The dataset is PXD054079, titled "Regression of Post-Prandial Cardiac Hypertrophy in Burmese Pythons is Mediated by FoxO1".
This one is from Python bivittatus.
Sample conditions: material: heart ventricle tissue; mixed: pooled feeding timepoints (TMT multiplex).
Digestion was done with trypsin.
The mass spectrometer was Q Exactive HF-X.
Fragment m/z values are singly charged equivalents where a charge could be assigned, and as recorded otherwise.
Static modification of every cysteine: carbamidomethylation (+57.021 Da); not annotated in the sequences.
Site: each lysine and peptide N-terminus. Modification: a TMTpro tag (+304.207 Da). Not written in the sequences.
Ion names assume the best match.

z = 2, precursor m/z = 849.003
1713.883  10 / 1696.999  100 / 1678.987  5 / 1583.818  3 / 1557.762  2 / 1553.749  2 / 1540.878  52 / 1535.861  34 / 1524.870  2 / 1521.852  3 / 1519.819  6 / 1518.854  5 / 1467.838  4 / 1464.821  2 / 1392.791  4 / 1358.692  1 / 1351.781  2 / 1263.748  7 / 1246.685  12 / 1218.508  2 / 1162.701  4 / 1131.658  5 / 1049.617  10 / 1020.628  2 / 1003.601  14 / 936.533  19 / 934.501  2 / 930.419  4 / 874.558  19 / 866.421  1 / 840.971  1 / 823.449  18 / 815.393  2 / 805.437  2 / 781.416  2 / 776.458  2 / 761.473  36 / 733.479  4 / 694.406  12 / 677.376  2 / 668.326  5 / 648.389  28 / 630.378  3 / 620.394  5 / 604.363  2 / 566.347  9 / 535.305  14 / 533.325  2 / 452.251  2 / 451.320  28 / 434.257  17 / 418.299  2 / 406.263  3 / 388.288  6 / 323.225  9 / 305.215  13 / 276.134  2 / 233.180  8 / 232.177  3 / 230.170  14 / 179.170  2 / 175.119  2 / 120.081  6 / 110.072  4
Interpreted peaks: {"1696.999": "p", "761.473": "b4", "451.320": "y1", "648.389": "b3", "936.533": "y5", "874.558": "b5", "823.449": "y4", "434.257": "b1", "1003.601": "b6", "535.305": "b2", "305.215": "tag ion", "694.406": "y3", "1246.685": "b8", "1049.617": "y6", "566.347": "y2", "1263.748": "y8", "620.394": "a3", "1131.658": "b7", "1162.701": "y7", "733.479": "a4", "406.263": "a1", "630.378": "b3-H2O", "805.437": "y4-H2O", "677.376": "y3-NH3"}
Potential peptides:
- ETLIIEQDK | 0.99
Modified residues: only the fixed ones; Elemental formula: C63[13C]14H131N13[15N]4O24; Explained intensity: 63%; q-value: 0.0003; Source protein: Protein phosphatase 1 regulatory subunit (PPP1R12A, A0A9F5JCV6); Position in protein: 321-329; Taxon: Python bivittatus; Residues whose order the peaks leave open: none